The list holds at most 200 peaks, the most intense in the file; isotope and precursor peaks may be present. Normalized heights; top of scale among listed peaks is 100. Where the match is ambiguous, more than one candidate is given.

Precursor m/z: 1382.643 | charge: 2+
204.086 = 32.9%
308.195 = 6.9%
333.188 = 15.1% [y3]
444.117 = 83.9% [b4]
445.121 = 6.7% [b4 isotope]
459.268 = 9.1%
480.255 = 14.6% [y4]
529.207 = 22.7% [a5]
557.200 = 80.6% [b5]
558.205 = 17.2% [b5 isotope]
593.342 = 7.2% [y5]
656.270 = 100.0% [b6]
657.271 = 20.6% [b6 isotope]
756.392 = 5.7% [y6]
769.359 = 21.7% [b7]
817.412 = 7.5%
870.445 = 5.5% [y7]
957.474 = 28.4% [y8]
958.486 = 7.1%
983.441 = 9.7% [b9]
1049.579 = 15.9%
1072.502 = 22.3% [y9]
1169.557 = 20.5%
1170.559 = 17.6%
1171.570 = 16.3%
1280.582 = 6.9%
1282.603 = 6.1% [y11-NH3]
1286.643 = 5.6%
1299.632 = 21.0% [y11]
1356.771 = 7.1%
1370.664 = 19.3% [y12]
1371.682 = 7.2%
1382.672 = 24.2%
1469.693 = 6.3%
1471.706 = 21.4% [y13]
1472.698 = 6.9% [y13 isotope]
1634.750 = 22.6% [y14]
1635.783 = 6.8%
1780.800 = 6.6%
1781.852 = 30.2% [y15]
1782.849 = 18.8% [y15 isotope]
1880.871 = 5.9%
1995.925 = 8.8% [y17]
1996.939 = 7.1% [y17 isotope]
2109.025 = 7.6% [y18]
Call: C(cam)GQ(-nh3)DLVLDVFYTAQVDSNYIFSAR
Posterior probability: 70%
Other candidates: nothing close
Precursor neutral mass: 2763.271 Da

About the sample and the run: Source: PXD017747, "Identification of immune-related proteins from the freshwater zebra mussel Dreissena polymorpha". Sample origin: Dreissena polymorpha. Protease: trypsin. Run on Q Exactive HF.